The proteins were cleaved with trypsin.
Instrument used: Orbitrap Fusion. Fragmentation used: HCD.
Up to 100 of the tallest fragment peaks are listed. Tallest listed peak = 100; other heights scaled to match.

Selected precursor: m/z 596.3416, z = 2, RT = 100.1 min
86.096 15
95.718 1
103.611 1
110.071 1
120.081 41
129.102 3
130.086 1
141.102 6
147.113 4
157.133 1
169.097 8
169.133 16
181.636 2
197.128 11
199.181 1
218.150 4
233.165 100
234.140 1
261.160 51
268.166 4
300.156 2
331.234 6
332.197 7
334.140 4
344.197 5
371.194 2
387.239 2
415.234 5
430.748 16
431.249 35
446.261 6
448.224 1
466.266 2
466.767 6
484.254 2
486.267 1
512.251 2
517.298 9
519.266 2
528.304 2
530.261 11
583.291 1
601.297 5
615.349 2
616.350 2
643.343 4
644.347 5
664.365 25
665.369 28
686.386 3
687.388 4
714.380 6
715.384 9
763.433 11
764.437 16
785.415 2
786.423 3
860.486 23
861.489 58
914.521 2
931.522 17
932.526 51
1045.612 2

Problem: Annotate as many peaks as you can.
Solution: imm. L/I at 86.096 | imm. F at 120.081 | y1-H2O at 129.102 | y1-NH3 at 130.086 | int. AP-CO at 141.102 | y1 at 147.113 | int. AP at 169.097 | int. PV-CO at 169.133 | int. PV at 197.128 | y2 at 218.150 | a2 at 233.165 | b2 at 261.160 | int. APV at 268.166 | int. ADL at 300.156 | y3 at 331.234 | b3 at 332.197 | int. FAD at 334.140 | int. PVF at 344.197 | int. ADLA at 371.194 | int. APVF at 415.234 | y8++ at 430.748 | y4 at 446.261 | y9++ at 466.266 | y5 at 517.298 | int. PVFAD at 530.261 | int. PVFADL at 643.343 | y6 at 664.365 | y7 at 763.433 | y8 at 860.486 | y9 at 931.522

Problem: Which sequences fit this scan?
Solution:
#1 FIAPVFADLAK (0.99)

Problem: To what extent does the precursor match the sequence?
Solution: Calculation gives m/z 596.3422, hence an error of -1.1 ppm.

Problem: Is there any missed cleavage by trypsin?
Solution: Missed cleavages: none.

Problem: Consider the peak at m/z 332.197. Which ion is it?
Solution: Peak m/z 332.197 -> b3: the first 3 residues (FIA), charge 1+.

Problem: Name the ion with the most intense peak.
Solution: m/z 233.165 is a2: the first 2 residues (FI), charge 1+, minus CO.